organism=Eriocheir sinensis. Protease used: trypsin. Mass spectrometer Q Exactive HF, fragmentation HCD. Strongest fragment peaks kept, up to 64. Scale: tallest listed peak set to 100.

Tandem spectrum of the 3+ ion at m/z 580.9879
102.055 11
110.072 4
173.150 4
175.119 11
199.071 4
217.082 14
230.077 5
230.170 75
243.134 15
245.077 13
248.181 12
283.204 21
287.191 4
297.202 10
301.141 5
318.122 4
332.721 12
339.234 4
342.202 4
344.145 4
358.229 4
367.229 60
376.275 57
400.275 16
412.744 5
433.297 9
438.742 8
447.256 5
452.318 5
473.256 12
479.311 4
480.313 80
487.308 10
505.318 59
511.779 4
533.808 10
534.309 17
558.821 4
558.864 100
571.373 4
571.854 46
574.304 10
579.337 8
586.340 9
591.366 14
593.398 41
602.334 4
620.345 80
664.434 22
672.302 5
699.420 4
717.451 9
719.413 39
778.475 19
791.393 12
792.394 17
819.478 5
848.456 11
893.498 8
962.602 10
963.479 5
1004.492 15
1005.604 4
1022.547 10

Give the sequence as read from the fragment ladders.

Precursor m/z = 580.9879, charge = 3+, neutral mass = 1739.942 Da.

Start at 19.018 (water plus a proton) and follow the y series from the C-terminus:
y1 376.275: +357.257 = K(+229.16)
y2 505.318: +129.043 = E
y3 620.345: +115.027 = D
y4 719.413: +99.068 = V
y5 848.456: +129.043 = E
y6 963.479: +115.023 = possibly D
Last y ion to MH+: 777.47 = unidentified residues

For the b series, read from the N-terminus and start from a proton (1.007):
b1 367.229: +366.222 = H with the terminal +229.16
b2 480.313: +113.084 = L/I
b3 593.398: +113.085 = L/I
b4 664.434: +71.036 = A
b5 778.475: +114.041 = N
b6 893.498: +115.023 = possibly D
b7 1022.547: +129.049 = E

Reading, N- to C-terminus: [TMT6plex]-HLLAN[115.023]EVDEK[TMT6plex] (unresolved stretches are given as masses). Read L as L or I.

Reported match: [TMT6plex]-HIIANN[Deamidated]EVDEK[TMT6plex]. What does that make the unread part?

Gap 115.023 -> N[Deamidated] (115.027)
Whole peptide: calculated 1739.946 Da, measured 1739.942.

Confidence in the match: firm
Peaks accounted for: 102.06: E immonium | 110.07: H immonium | 217.08: internal-N[Deamidated]E-28 | 230.08: internal-NN[Deamidated] | 230.17: whole tag | 245.08: internal-N[Deamidated]E | 297.20: b3^2 | 332.72: b4^2 | 339.23: a1 | 344.15: internal-N[Deamidated]EV | 367.23: b1 | 376.28: y1 | 438.74: b6-17^2 | 447.26: b6^2 | 452.32: a2 | 480.31: b2 | 487.31: y2-18 | 505.32: y2 | 511.78: b7^2 | 593.40: b3 | 602.33: y3-18 | 620.35: y3 | 664.43: b4 | 719.41: y4 | 778.48: b5 | 848.46: y5 | 893.50: b6 | 963.48: y6 | 1022.55: b7